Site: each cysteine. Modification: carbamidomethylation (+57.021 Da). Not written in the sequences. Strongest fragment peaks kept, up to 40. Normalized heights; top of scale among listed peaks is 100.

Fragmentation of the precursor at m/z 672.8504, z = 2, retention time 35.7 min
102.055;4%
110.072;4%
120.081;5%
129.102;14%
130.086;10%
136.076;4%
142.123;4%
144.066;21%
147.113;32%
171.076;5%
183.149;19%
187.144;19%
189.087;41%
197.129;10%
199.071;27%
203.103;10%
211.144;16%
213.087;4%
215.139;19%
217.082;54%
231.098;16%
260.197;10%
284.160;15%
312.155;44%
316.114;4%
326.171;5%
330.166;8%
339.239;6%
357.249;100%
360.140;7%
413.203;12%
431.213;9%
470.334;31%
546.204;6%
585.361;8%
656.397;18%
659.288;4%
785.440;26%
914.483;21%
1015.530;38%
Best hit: DTITEEADLPLK
Reliability: 0.99
Chemical formula: C58H97N13O23 | Mass error: +3.1 ppm | Bond coverage: 10 of 11 | Species: Aliivibrio salmonicida | Observed mass: 1343.686 Da
Fragment assignments: 102.055 -> E immonium | 129.102 -> y1-H2O+ | 130.086 -> y1-NH3+ | 147.113 -> y1+ | 183.149 -> internal-LP-CO | 187.144 -> internal-TI-CO | 189.087 -> a2+ | 197.129 -> internal-TI-H2O | 199.071 -> b2-H2O+ | 203.103 -> internal-TE-CO | 211.144 -> internal-LP | 213.087 -> internal-TE-H2O | 215.139 -> internal-TI | 217.082 -> b2+ | 231.098 -> internal-TE | 260.197 -> y2+ | 312.155 -> b3-H2O+ | 316.114 -> internal-EAD | 326.171 -> internal-DLP | 330.166 -> b3+ | 339.239 -> y3-H2O+ | 357.249 -> y3+ | 360.140 -> internal-TEE | 413.203 -> b4-H2O+ | 431.213 -> b4+ | 470.334 -> y4+ | 585.361 -> y5+ | 656.397 -> y6+ | 785.440 -> y7+ | 914.483 -> y8+ | 1015.530 -> y9+

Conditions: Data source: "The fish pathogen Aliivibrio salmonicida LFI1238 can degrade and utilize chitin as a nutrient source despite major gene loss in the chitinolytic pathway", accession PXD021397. Sample species: Aliivibrio salmonicida LFI1238. Digestion of the proteins employed trypsin. Instrument = Q Exactive; fragmentation = HCD.